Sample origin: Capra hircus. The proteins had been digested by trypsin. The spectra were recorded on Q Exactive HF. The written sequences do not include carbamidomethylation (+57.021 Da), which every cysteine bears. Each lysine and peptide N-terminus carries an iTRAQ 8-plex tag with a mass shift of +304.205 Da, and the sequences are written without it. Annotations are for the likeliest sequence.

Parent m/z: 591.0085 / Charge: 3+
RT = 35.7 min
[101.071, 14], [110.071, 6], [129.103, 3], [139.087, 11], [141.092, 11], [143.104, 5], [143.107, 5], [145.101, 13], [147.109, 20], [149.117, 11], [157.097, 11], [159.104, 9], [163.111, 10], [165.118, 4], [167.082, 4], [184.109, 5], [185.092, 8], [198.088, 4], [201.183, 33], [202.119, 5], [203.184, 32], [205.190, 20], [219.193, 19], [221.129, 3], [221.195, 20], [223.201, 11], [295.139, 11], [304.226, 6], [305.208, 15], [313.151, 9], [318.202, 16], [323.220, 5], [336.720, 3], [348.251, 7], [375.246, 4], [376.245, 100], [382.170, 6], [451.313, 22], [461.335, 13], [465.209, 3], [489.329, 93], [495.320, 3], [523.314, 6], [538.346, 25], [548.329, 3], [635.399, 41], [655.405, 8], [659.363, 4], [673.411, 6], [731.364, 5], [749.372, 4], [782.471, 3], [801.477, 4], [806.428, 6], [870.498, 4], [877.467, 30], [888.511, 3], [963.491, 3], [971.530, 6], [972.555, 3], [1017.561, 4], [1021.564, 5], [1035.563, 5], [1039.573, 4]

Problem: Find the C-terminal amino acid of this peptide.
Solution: K, lysine.

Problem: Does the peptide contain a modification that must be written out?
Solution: No, none to report.

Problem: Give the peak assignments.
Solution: y(1) = 451.313, y(2) = 538.346, y(3) = 635.399, y(3)^2 = 318.202, y(4) = 782.471, b(1) = 376.245, b(2) = 489.329, b(4) = 673.411, b(5) = 801.477, b(6) = 888.511, b(4)-H2O = 655.405, b(6)-H2O = 870.498, b(7)-H2O = 971.530, a(1) = 348.251, a(2) = 461.335, PS-CO internal = 157.097, PS-H2O internal = 167.082, PS internal = 185.092, immonium Q = 101.071, intact tag = 305.208

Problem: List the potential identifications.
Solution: AIPSQSTFPSK - near certain, 99%

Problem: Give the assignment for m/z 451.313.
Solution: Identity of m/z 451.313: y(1) - the last residue (K), charge 1+.

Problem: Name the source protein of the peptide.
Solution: YLP motif-containing protein 1 (YLPM1, A0A452EX09), residues 950 to 960 (shared; other genes: 4).